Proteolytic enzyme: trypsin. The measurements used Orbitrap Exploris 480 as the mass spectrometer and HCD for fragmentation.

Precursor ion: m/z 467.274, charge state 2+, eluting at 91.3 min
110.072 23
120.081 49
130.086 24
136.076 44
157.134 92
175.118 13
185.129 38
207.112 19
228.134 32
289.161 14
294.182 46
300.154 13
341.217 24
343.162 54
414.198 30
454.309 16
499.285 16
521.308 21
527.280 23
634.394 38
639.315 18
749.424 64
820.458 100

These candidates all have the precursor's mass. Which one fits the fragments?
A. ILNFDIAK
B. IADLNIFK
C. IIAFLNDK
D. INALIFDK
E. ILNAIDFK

(B)
Matched ions (b and y): 2 for A, 8 for B, 1 for C, 2 for D and 3 for E.

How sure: 0.99
Identified fragments: y2 (294.182), y4 (521.308), y5 (634.394), y6 (749.424), y7 (820.458), b2 (185.129), b3 (300.154), b5 (527.280), y1-NH3 (130.086), a2 (157.134), a5 (499.285), internal LN (228.134), internal LNI (341.217), internal DLN (343.162), internal ADLN (414.198), imm F (120.081)